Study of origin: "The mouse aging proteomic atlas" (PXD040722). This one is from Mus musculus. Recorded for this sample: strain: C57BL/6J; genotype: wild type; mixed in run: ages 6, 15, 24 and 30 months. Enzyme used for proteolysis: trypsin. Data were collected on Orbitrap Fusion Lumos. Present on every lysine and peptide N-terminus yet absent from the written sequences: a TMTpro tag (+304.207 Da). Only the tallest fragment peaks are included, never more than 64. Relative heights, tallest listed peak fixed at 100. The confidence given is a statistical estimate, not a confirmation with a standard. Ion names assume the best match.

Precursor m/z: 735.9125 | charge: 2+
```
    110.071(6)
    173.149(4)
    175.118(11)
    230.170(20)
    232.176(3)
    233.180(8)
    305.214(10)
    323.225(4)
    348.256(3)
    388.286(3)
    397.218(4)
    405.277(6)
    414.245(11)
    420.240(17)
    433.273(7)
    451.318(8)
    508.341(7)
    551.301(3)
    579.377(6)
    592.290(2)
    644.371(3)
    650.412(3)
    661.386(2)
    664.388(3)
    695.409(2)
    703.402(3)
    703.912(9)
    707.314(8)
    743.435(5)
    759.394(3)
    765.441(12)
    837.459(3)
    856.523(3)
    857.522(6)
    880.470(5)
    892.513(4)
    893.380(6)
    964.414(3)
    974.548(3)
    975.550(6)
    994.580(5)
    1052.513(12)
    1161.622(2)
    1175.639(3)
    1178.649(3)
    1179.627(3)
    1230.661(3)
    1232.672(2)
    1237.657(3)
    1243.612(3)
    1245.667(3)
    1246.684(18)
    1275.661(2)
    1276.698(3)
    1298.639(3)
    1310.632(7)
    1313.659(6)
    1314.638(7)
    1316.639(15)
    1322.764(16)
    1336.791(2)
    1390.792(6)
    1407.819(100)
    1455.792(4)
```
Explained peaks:
175.118  y1 +R
414.245  y4 +PAA
551.301  y5 +H
664.388  y6 +L
433.273  b1 +Q
397.218  y4-NH3
974.548  y9-CH4SO
644.371  b3-CH4SO
743.435  b4-CH4SO
856.523  b5-CH4SO
405.277  a1
703.912  p-CH4SO++
110.071  imm H
305.214  cleaved tag
Hits:
* QM[Oxidation]QVLHPAAR - 90%
Mods: oxidation on M2 | Molecular formula: C57[13C]7H108N18[15N]2O17S | Calculated monoisotopic mass: 1469.8098 Da | Precursor error: +0.5 ppm | Intensity explained: 18% | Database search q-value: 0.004 | Protein: T-complex protein 1 subunit delta (Cct4, P80315) | Position in protein: 80-89 | Order not shown by the fragments: M2-V4, P7-A9